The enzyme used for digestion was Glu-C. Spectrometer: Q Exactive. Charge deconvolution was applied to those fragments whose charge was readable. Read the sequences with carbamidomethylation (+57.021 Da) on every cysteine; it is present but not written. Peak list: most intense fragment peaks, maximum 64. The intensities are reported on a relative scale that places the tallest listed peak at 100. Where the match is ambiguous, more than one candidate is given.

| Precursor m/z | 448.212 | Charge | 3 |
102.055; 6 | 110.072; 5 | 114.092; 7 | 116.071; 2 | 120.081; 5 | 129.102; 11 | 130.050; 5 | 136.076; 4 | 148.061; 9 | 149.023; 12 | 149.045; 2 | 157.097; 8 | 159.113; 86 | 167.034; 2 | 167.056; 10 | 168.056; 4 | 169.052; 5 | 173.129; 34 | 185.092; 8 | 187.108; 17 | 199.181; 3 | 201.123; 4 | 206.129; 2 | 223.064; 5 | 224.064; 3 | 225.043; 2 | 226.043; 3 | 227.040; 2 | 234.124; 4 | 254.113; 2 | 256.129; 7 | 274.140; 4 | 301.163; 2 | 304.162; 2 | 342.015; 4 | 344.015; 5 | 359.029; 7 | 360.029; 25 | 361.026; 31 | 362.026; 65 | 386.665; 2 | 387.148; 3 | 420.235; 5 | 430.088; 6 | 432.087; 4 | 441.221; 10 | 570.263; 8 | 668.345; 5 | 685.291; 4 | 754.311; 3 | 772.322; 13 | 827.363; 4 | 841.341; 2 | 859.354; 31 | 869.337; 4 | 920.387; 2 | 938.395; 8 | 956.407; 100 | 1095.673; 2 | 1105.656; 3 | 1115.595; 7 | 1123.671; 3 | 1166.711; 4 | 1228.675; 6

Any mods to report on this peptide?
No, none.

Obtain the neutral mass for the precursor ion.
It comes to 1341.614 Da, via (m/z − 1.00728) × 3.

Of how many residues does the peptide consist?
12 amino acid residues.

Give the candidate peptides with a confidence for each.
SVSIPSSDEHRE [confident, 99%]

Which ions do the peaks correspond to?
y1 at 148.06, y2 at 304.16, y3 at 441.22, y4 at 570.26, y5 at 685.29, y6 at 772.32, y6(2+) at 386.67, y7 at 859.35, y8 at 956.41, b2 at 187.11, b3 at 274.14, y1-H2O at 130.05, y6-H2O at 754.31, y7-H2O at 841.34, y8-H2O at 938.40, b3-H2O at 256.13, a2 at 159.11, internal PS-CO at 157.10, internal SI-CO at 173.13, internal PS at 185.09, internal SI at 201.12, imm. E at 102.06, imm. H at 110.07

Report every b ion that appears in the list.
b2 and b3.

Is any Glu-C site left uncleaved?
The peptide has 1, after E9.

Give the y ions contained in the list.
y1, y2, y3, y4, y5, y6, y7 and y8.

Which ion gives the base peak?
The ion at m/z 956.407 is y8, corresponding to the last 8 residues (PSSDEHRE), charge 1+.